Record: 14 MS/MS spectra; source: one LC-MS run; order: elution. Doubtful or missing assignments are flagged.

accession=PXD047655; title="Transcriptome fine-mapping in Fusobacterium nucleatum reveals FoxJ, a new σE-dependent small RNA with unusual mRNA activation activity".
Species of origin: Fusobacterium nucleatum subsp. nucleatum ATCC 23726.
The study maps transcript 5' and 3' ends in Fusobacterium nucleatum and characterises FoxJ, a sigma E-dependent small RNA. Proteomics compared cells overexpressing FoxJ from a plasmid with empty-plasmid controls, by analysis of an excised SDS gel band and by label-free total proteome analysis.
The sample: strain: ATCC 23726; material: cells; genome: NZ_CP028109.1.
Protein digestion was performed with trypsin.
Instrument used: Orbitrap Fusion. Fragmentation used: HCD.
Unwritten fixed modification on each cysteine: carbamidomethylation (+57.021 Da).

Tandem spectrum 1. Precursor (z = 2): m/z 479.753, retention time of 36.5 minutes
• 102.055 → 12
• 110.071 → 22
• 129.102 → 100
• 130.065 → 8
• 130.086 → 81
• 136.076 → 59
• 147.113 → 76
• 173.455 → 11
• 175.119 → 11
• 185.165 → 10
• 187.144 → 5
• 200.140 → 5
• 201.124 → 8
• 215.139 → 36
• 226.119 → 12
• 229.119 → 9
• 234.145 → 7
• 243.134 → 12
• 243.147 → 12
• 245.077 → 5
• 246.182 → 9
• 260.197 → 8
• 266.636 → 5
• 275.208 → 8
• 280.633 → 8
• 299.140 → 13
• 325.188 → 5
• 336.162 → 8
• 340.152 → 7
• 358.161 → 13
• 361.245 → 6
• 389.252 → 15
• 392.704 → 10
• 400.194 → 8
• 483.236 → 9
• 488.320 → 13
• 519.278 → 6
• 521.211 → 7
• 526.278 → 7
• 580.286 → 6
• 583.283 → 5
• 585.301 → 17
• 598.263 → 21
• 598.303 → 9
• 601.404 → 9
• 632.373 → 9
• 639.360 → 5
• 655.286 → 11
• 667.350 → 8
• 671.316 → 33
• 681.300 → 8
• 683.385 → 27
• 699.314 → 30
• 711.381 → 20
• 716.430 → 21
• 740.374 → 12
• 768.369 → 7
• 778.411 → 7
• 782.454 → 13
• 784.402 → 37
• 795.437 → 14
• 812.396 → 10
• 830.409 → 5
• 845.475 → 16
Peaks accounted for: y1-H2O 129.10, y1-NH3 130.09, y1 147.11, immonium Y 136.08, a6 784.40, a5 671.32, b5 699.31, b4 598.26, y6 795.44, a2 299.14, b6 812.40, y5 632.37, b3 483.24, b5-H2O 681.30, y2 260.20, y6-NH3 778.41, y3 361.25
Best candidate: YYRDTLK - 0.99

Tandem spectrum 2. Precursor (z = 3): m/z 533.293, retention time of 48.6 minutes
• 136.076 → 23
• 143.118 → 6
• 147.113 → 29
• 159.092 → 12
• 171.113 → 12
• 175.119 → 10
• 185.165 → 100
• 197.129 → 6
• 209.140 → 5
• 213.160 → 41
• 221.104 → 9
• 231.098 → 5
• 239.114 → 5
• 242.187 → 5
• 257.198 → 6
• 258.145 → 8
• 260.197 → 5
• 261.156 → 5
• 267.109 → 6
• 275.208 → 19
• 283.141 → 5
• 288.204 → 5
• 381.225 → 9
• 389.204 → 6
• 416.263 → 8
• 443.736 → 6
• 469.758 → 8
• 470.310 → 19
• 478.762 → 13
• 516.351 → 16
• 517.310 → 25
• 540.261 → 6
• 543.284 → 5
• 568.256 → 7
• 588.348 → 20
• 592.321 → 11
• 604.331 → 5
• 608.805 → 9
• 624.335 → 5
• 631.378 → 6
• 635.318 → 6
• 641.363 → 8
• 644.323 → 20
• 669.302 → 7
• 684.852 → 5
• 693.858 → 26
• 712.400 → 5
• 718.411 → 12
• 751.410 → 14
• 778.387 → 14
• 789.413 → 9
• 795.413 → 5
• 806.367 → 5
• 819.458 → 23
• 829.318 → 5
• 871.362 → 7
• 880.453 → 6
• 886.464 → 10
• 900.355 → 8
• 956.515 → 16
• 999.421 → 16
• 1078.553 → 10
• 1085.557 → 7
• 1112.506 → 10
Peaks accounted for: y1 147.11, y8 886.46, y7 789.41, b6 641.36, y2-NH3 258.15, y8 2+ 443.74, b7 712.40, b6-NH3 624.34, b2 242.19, y5 604.33
Best candidate: KLGVENAPGQESLQK - 0.90

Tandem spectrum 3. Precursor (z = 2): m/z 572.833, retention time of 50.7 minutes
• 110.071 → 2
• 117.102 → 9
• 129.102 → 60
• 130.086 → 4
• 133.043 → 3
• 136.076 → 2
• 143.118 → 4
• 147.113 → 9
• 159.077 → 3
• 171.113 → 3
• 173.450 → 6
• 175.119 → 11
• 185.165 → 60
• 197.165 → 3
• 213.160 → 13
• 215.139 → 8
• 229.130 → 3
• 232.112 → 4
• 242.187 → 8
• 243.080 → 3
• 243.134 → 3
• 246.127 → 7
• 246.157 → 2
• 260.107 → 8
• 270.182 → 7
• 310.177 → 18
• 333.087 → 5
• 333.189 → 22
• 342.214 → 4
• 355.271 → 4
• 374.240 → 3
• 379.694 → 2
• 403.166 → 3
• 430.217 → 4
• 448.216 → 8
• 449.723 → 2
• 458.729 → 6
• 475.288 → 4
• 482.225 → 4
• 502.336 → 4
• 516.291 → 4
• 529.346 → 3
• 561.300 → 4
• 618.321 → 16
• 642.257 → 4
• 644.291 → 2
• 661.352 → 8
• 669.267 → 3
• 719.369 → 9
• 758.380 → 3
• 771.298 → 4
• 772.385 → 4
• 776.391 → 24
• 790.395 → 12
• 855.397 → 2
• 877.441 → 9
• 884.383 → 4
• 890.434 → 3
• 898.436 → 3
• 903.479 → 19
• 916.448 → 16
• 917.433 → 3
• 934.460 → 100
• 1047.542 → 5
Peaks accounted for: y1-H2O 129.10, y8 903.48, y7 790.40, y1 147.11, y6 661.35, b2 242.19, y9 2+ 516.29, y1-NH3 130.09, b3 355.27, y4 475.29, y7-H2O 772.39, y3 374.24
Best candidate: LKIEGETNLK - 0.90
Looks chimeric with: VIGTGTGLDSAR, charge 2, m/z 573.81; its peaks: y1 175.12, b2 213.16, y2 246.16, b3 270.18, y3 333.19, y4 448.22, y5 561.30, y6 618.32, y7 719.37, y8 776.39, y9 877.44, y10 934.46, y11 1047.54

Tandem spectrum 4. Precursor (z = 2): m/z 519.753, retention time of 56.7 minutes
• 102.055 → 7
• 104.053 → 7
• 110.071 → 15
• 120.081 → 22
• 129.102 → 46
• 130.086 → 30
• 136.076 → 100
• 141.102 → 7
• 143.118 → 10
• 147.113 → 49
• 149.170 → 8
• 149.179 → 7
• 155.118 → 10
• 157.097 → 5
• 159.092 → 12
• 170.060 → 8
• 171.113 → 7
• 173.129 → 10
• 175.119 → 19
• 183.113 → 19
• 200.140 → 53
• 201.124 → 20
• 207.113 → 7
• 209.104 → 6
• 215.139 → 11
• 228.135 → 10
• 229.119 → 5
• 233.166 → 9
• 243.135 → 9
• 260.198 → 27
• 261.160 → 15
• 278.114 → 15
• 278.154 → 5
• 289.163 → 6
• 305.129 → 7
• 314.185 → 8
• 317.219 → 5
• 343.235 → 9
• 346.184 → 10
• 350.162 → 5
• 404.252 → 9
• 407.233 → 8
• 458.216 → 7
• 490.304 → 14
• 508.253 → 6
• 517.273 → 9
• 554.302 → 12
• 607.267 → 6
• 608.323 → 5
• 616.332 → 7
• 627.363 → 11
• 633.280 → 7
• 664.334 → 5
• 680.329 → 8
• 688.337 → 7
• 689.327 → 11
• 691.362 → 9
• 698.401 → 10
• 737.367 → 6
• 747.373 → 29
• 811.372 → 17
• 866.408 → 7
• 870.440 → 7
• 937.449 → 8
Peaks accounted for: a2 200.14, y1 147.11, y1-H2O 129.10, y1-NH3 130.09, y7-CH4SO 747.37, y2 260.20, y7 811.37, b2 228.14, y4 404.25, immonium M 104.05, immonium E 102.06, y3 317.22, y6 664.33
Best candidate: NLM[Oxidation]EMSGIK - 0.50 or NLMEM[Oxidation]SGIK - 0.50
Localization is not certain.
Looks chimeric with: GGYAHFM[Oxidation]IK, charge 2, m/z 520.25; its peaks: b3 278.11, y3 407.23, y4 554.30, b6 633.28, y5 691.36

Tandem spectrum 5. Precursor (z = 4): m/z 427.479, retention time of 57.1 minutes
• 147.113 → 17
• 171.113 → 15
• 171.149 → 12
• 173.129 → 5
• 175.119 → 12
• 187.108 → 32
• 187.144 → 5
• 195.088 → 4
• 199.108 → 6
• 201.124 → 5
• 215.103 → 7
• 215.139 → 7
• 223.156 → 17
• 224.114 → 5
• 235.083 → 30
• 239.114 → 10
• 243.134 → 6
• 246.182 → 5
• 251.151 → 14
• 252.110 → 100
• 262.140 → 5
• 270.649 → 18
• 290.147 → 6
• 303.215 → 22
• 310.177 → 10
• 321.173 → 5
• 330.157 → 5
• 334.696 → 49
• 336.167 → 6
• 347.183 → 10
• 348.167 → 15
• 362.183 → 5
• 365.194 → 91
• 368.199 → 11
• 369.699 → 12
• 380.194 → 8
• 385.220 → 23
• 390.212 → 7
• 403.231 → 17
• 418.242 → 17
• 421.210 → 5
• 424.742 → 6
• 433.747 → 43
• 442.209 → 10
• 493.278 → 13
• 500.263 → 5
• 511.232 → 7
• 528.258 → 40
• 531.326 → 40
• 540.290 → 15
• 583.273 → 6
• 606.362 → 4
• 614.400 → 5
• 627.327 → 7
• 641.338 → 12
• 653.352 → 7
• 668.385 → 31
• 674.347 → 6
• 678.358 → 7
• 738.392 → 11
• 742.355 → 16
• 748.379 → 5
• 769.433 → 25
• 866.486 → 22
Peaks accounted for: b2 252.11, b3 365.19, y5 2+ 334.70, y7 2+ 433.75, y4 531.33, b4 528.26, VD-CO internal 187.11, y5 668.39, b2-NH3 235.08, y6 769.43, y6 2+ 385.22, y7 866.49, y2 303.22, y1 147.11, y3 418.24, HI-CO internal 223.16, b6 742.36, PT-CO internal 171.11, b3-NH3 348.17, HI internal 251.15, b3-H2O 347.18, TH internal 239.11, VD internal 215.10, b4-NH3 511.23, b5 627.33, PT internal 199.11, y7-H2O 2+ 424.74, PTH internal 336.17, a2 224.11, a4 500.26
Best candidate: NHIYVDVPTHIDRK - 0.99

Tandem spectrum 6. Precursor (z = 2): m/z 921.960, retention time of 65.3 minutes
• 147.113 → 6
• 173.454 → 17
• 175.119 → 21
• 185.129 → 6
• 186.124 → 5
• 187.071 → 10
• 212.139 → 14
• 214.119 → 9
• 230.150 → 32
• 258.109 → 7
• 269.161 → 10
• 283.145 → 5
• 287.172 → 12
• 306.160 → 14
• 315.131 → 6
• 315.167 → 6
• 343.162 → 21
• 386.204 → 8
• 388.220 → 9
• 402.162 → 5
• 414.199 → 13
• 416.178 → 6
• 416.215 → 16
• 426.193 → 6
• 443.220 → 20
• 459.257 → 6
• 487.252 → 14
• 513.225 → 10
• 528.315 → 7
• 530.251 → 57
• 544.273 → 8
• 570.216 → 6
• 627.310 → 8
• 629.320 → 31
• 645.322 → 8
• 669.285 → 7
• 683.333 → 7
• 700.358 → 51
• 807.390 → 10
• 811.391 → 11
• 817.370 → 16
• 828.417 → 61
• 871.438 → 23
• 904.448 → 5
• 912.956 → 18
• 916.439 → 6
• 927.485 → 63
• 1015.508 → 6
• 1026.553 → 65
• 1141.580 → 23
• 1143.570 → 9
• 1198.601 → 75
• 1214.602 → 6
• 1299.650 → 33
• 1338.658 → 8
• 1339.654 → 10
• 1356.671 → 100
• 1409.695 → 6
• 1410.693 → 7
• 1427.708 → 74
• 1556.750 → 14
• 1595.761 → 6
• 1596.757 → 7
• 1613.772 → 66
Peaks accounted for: y13 1356.67, y11 1198.60, y14 1427.71, y16 1613.77, y9 1026.55, y8 927.49, y7 828.42, y4 530.25, y6 700.36, y12 1299.65, b2 230.15, y5 629.32, y17 2+ 871.44, y10 1141.58, y1 175.12, y3 443.22, precursor-H2O 2+ 912.96, b4 416.22, b9 817.37, y2 306.16, y15 1556.75, b2-H2O 212.14, b5 487.25, b3 287.17, y7-NH3 811.39, b3-H2O 269.16, y13-NH3 1339.65, y16 2+ 807.39, GE internal 187.07, y4-NH3 513.23, b12 1143.57, a4 388.22, KGEA internal 386.20, b6 544.27, y13-H2O 1338.66, b7 645.32, b7-H2O 627.31, y16-NH3 1596.76, y6-NH3 683.33, GEA internal 258.11, y14-NH3 1410.69, b10 916.44, y14-H2O 1409.70, b11 1015.51, y3-NH3 426.19, a5 459.26, KGE internal 315.17, GEAG internal 315.13, y16-H2O 1595.76, b13 1214.60, KG internal 186.12
Best candidate: TKGEAGTGDVVQAVSHMR - 0.99

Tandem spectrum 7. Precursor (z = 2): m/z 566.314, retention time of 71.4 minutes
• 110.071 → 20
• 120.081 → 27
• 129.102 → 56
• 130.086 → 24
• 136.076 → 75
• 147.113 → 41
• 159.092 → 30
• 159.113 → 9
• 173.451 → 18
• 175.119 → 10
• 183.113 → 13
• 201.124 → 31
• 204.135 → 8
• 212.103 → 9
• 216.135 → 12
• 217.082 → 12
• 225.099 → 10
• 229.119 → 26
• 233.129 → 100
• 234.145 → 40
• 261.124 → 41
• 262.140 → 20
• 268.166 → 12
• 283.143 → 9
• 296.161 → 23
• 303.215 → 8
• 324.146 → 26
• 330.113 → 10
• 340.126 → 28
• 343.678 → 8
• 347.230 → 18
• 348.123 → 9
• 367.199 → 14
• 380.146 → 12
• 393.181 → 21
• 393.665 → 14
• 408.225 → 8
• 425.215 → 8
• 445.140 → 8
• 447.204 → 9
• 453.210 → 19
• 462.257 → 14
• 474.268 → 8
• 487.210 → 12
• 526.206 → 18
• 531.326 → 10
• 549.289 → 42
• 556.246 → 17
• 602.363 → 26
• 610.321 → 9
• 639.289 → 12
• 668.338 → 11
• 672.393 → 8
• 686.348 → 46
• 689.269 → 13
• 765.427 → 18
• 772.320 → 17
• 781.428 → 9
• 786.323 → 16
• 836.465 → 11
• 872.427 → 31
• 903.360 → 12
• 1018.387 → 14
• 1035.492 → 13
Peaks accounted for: immonium Y 136.08, y1-H2O 129.10, y1 147.11, y5 602.36, y1-NH3 130.09, b3 296.16, y6 765.43, b4 367.20, a3 268.17, y7 836.47, y4 531.33, y2 303.22
Best candidate: [Gln->pyro-Glu]-QAIAYAIDRK - 0.99
Looks chimeric with: IDMSEYMDK, charge 2, m/z 566.24; its peaks: b2 229.12, y2 262.14, y3 393.18, y4 556.25, y6 772.32, y7 903.36, y8 1018.39

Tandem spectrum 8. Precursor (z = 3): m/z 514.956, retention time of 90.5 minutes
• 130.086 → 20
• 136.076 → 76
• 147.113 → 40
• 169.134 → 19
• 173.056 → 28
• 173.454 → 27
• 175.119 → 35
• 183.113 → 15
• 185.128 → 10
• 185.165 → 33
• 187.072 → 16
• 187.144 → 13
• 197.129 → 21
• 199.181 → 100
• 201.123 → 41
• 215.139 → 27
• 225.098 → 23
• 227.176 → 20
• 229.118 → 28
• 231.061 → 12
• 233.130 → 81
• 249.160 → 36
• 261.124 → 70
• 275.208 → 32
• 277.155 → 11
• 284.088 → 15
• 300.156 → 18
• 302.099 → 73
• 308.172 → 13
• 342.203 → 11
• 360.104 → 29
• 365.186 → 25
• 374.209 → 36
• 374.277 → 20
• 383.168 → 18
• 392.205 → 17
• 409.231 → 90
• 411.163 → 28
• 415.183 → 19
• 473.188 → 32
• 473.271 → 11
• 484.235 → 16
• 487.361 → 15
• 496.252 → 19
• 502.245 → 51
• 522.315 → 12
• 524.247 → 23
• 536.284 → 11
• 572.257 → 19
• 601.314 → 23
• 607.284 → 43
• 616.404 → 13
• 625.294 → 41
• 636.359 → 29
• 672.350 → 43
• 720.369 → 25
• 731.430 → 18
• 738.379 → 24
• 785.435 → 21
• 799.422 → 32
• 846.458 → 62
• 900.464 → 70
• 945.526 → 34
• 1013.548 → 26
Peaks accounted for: y3 409.23, a2 233.13, immonium Y 136.08, y7 900.46, b2 261.12, b3 374.21, y1 175.12, y6 799.42, y5 636.36, y8 1013.55, b2-CH4SO 197.13, y3-NH3 392.21, y4 522.32
Best candidate: M[Oxidation]LIGVLTYNIPHR - 0.99
Looks chimeric with: LLDGEIDIAVHSMK, charge 3, m/z 514.27; its peaks: y1 147.11, b2 227.18, b3 342.20, y3 365.19, y4 502.25, y5 601.31, y6 672.35, y7 785.44

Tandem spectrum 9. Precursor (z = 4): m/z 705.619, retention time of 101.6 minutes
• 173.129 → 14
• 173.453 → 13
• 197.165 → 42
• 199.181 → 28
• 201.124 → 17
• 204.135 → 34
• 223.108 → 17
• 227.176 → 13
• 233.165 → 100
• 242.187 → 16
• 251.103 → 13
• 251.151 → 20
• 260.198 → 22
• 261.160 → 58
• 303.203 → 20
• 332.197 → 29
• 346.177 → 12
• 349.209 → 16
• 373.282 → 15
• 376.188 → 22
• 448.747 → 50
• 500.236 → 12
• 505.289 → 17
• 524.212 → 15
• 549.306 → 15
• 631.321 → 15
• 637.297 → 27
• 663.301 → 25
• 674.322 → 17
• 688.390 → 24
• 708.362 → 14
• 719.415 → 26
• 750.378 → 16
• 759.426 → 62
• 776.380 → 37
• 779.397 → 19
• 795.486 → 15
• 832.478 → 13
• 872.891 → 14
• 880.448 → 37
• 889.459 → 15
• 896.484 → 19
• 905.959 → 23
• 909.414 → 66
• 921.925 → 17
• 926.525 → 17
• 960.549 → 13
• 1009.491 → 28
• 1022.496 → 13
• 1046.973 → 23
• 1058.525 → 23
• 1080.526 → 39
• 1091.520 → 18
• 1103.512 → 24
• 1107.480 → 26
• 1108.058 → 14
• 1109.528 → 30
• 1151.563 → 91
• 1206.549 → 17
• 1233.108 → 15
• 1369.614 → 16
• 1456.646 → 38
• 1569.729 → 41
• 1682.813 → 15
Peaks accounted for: y7 759.43, y8 2+ 448.75, y6 688.39, b15 2+ 905.96, y18 2+ 1058.53, y2 260.20, y8 896.48, y9 2+ 505.29, b2 242.19, y3 373.28, y21 2+ 1233.11, y19 2+ 1108.06
Best candidate: KIISYVSEDRPMYIDIHAAEDLIK - 0.90
Looks chimeric with: VYRPDYDISHTPMFHQMEGLVVGK, charge 4, m/z 705.60; its peaks: y2 204.14, y3 303.20, b5 631.32, b7 909.41, b8 1022.50, b9 1109.53

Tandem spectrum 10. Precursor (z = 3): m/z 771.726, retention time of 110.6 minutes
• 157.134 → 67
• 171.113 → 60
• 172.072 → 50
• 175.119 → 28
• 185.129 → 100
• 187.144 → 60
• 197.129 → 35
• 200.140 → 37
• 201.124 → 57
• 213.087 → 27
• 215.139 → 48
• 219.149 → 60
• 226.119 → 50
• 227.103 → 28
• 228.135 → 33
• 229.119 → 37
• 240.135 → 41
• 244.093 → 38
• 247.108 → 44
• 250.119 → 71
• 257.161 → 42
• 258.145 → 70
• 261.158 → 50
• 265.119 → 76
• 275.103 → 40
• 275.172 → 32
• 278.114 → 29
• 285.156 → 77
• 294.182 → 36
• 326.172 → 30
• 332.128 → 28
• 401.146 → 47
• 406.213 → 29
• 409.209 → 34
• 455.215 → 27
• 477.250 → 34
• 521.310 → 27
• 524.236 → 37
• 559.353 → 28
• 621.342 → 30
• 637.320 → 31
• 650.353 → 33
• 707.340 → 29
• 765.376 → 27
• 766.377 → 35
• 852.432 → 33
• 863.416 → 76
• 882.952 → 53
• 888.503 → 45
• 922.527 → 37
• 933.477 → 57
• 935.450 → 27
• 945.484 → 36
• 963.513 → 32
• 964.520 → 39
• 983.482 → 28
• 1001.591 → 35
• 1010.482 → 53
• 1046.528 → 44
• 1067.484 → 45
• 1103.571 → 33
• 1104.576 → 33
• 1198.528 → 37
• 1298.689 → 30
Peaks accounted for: b3 285.16, y2-NH3 258.15, b2 171.11, y17 2+ 933.48, y16 2+ 882.95, a3 257.16, GAD internal 244.09, b18-H2O 2+ 945.48, y4 477.25, y11-H2O 2+ 650.35, y2 275.17, y6 707.34, y3 406.21, EAM internal 332.13, y8 935.45
Best candidate: GINYTGFGADRIIDITEAMQK - 0.90

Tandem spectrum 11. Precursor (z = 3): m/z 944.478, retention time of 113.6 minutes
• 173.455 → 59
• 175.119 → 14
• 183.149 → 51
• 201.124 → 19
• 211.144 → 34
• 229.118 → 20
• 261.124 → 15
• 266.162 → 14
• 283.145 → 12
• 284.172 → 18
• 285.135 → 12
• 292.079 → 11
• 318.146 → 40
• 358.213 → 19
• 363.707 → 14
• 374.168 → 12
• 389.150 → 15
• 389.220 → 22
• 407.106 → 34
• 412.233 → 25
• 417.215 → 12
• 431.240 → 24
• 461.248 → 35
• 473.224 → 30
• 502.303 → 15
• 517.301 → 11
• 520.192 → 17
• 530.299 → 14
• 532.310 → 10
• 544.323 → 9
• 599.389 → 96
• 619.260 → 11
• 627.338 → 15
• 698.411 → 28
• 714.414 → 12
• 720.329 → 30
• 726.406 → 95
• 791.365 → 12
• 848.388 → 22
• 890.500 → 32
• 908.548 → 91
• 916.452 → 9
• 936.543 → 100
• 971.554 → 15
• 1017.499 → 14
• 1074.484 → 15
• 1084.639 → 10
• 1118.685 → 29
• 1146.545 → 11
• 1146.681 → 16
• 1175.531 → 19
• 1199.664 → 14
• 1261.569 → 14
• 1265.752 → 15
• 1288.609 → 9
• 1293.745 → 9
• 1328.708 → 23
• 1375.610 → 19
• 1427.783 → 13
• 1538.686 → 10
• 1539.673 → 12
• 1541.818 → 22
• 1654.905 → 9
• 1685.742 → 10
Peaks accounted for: b8 936.54, b6 726.41, a8 908.55, a10 1118.69, a6 698.41, b7 2+ 412.23, y3 431.24, y11 1375.61, PIF internal 358.21, y2 284.17, b10 1146.68, a11 1265.75, b5 627.34, y2-H2O 266.16, y8 1017.50, y10 1261.57, b6 2+ 363.71, y9 1146.55, b9 2+ 517.30, y12 1538.69, y13 1685.74, b11 1293.75, y4 544.32, y7 916.45
Best candidate: QRVWGVPIPIFYNDETNEEIFHK - 0.99
Looks chimeric with: MCDLVLDGGFGAFCLTEPGAGSDASAGR, charge 3, m/z 944.42; its peaks: y1 175.12, b2 292.08, b3 407.11, y5 461.25, b4 520.19, b5 619.26, y8 720.33, y9 791.37, y10 848.39, y12 1074.48, y13 1175.53, y14 1288.61

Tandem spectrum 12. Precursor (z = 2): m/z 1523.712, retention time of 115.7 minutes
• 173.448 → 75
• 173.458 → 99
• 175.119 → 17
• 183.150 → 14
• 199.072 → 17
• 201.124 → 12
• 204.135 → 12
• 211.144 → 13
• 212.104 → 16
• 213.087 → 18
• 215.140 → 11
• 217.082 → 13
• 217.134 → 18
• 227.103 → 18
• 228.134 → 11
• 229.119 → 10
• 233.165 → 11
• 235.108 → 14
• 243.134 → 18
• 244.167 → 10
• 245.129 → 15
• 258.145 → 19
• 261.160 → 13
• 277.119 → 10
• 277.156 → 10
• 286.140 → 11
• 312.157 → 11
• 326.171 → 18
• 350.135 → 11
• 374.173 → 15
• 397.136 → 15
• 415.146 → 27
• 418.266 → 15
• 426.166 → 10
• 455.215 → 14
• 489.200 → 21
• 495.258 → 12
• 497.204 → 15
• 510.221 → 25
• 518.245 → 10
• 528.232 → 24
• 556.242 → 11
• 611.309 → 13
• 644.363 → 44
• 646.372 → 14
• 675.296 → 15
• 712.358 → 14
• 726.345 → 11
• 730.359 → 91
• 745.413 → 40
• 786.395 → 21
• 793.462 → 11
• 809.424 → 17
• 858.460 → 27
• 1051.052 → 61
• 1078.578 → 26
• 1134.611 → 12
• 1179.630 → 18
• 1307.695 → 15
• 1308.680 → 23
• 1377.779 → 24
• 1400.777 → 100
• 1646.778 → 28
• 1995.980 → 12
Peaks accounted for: y6 730.36, y7 858.46, b4-H2O 415.15, b5-H2O 528.23, y2-H2O 258.15, b2-H2O 199.07, b6-H2O 675.30, y6-H2O 712.36, b2 217.08, y9 1134.61
Best candidate: ESESIFLADWYVNNDEYLKPELDEK - 0.60

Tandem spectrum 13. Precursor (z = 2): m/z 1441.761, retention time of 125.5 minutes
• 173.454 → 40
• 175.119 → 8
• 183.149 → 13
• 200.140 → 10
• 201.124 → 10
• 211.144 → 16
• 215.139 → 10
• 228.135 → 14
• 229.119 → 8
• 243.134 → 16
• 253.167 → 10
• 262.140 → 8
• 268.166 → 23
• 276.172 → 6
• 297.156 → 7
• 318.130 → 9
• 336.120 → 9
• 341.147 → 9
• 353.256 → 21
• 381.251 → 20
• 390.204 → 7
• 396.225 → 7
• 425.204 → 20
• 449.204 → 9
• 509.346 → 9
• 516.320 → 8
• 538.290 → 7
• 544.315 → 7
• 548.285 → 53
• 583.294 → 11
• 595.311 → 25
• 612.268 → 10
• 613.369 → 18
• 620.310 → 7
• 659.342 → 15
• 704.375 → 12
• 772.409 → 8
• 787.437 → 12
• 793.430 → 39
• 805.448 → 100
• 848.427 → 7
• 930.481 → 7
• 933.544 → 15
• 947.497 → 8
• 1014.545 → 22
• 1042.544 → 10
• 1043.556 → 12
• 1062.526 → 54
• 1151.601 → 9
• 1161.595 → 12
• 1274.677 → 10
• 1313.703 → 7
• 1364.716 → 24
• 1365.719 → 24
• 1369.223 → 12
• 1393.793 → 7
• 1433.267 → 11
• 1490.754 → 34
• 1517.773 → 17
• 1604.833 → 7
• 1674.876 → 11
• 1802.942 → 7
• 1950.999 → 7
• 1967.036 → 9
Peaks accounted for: y7 805.45, b10 1062.53, b4 548.29, b14 1490.75, y5 595.31, PLG internal 268.17, PLGI internal 381.25, y3 425.20, PL internal 211.14, PLGIYD internal 659.34, y8 933.54, PL-CO internal 183.15, b6 704.38, b11 1161.60, y7-H2O 787.44, b16 1674.88, precursor-NH3 2+ 1433.27, b2-NH3 253.17, LT internal 215.14, DL-CO internal 201.12, b12 1274.68, GIYD internal 449.20, YDG internal 336.12, b9 947.50, DL internal 229.12, y2 262.14, PLGIY internal 544.32, b17 1802.94, y4 538.29, b8 848.43, FK internal 276.17
Best candidate: LRYDGVSGVDVLTDLAQFKPLGIYDK - 0.90

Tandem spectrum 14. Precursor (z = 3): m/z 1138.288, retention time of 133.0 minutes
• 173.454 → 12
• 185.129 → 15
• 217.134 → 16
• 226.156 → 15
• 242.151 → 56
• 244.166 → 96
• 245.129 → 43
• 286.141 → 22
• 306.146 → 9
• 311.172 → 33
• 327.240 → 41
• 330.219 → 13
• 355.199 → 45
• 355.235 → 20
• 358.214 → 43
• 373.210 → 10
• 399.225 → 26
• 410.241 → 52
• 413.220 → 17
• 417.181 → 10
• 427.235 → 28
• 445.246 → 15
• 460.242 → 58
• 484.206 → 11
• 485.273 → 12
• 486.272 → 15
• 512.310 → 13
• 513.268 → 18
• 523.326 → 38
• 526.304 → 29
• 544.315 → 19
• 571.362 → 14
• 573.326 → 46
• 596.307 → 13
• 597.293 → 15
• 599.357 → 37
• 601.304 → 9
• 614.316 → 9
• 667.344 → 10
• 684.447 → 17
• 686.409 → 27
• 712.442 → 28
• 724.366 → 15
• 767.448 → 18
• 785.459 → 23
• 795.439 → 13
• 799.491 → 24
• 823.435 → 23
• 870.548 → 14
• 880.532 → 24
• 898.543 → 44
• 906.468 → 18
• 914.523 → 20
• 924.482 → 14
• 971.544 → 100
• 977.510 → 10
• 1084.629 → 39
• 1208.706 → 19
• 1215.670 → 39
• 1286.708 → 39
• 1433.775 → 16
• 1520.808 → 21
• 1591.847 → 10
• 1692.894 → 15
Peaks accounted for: y9 971.54, y2 244.17, y4 460.24, b3 242.15, VPVN internal 410.24, y5 573.33, y3-H2O 355.20, b9 898.54, PF internal 245.13, LPF internal 358.21, a4 327.24, y12 1286.71, y11 1215.67, y10 1084.63, b6 599.36, PVN internal 311.17, b7 712.44, y6 686.41, LGDI internal 399.23, b9-H2O 880.53, y7 799.49, LGD internal 286.14, y14 1520.81, b4 355.24, y8 914.52, PFISV internal 544.32, b12 1208.71, PTTGGV internal 513.27, a7 684.45, PF-CO internal 217.13, y13 1433.78, PFIS internal 445.25, b2 185.13, y9 2+ 486.27, y16 1692.89, y2-H2O 226.16, a6 571.36, a9 870.55, y15 1591.85, MLGD internal 417.18, y3 373.21, ASF internal 306.15
Best candidate: LAGLPFISVPVNPTTGGVTASFAMLGDIIISEPK - 0.99